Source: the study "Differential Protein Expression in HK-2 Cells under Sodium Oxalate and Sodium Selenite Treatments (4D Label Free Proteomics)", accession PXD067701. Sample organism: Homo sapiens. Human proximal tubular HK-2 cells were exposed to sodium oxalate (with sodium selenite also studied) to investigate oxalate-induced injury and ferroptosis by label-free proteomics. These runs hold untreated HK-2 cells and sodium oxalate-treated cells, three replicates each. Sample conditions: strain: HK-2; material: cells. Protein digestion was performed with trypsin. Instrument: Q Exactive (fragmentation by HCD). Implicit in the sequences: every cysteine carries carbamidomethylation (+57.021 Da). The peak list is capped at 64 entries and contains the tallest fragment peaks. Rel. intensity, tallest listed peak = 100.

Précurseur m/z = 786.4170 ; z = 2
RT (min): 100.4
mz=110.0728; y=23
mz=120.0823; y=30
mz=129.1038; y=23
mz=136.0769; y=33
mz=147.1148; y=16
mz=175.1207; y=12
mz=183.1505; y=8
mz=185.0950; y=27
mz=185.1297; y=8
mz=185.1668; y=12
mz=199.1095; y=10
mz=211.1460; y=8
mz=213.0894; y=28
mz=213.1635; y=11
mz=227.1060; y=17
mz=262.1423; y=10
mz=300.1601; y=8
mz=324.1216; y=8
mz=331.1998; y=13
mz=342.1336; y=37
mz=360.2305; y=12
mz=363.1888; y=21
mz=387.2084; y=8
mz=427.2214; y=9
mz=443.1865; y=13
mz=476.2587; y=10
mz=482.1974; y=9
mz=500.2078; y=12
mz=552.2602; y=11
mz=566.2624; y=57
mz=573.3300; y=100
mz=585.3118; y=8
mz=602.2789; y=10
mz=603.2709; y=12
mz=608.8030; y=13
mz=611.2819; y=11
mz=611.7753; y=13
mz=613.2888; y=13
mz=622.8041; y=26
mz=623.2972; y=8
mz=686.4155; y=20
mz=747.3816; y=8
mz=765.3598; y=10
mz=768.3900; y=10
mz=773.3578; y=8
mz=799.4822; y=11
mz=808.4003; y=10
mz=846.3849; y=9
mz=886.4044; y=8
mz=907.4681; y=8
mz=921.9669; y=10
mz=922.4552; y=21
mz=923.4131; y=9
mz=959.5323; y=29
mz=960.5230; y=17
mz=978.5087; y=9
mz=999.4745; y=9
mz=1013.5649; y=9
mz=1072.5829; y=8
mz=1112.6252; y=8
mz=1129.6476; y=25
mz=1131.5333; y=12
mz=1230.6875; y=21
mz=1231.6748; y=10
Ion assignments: 573.3300 -> y_5+ | 342.1336 -> b_3+ | 959.5323 -> y_8+ | 213.0894 -> b_2+ | 185.0950 -> a_2+ | 1129.6476 -> y_10+ | 129.1038 -> y_1-H2O+ | 363.1888 -> y_3+ | 1230.6875 -> y_11+ | 686.4155 -> y_6+ | 147.1148 -> y_1+ | 613.2888 -> b_6+ | 443.1865 -> b_4+ | 500.2078 -> b_5+ | 262.1423 -> y_2+ | 482.1974 -> b_5-H2O+ | 427.2214 -> int(PLTD) | 387.2084 -> int(LCL) | 324.1216 -> b_3-H2O+ | 886.4044 -> b_8+ | 1112.6252 -> y_10-NH3+
Sequences that fit:
1) DPETGLCLLPLTDK (0.99)
Formula: C68H114N16O24S | Mass error: +17.9 ppm | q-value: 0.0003 | Residues whose order the peaks leave open: D1-P2, C7-L8, P10-L11